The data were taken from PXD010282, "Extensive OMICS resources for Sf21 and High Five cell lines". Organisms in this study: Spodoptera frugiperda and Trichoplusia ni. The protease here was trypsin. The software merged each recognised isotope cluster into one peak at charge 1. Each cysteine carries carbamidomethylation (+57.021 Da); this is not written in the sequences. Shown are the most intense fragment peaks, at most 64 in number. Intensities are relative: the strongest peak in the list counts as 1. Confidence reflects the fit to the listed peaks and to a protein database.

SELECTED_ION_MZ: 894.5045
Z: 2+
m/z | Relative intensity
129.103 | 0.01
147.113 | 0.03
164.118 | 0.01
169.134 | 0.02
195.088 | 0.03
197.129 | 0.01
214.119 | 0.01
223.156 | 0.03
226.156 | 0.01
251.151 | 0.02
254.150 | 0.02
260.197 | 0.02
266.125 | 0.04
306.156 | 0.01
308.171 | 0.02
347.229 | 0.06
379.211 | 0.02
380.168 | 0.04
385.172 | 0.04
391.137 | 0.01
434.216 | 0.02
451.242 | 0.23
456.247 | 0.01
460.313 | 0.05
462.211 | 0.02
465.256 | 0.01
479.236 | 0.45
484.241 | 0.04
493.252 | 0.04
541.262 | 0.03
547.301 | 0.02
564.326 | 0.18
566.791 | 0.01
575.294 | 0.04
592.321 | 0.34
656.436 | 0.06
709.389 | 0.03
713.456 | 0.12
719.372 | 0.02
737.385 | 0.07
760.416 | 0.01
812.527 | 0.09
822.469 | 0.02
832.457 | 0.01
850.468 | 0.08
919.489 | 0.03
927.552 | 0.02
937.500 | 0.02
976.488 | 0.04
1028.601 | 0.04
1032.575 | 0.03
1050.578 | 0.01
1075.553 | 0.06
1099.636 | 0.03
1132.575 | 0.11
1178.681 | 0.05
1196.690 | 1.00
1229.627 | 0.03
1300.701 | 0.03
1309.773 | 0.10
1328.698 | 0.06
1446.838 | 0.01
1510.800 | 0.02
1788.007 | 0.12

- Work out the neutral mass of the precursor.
  In daltons, 1786.994, from (m/z − 1.00728) × 2.

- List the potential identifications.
  VNAGHIPATDVGPVISIK
Estimated confidence: 0.99

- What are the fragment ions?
  y1	147.113
y2	260.197
y3	347.229
y4	460.313
y6	656.436
y7	713.456
y8	812.527
y9	927.552
y10	1028.601
y11	1099.636
y12	1196.690
y13	1309.773
y14	1446.838
b2	214.119
b5	479.236
b6	592.321
b8	760.416
b10	976.488
b11	1075.553
b12	1132.575
b12++	566.791
b13	1229.627
b14	1328.698
y1-H2O	129.103
y12-H2O	1178.681
b5-NH3	462.211
b6-NH3	575.294
b16-H2O	1510.800
a5	451.242
a6	564.326
a14	1300.701
p	1788.007
int. PV-CO	169.134
int. GH	195.088
int. PV	197.129
int. HI-CO	223.156
int. HI	251.151
int. VGP	254.150
int. AGH	266.125
int. GHI	308.171
int. AGHI	379.211
int. NAGH	380.168
int. PATD	385.172
int. PATDV	484.241
int. PATDVG	541.262

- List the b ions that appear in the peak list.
  b2, b5, b6, b8, b10, b11, b12, b13 and b14.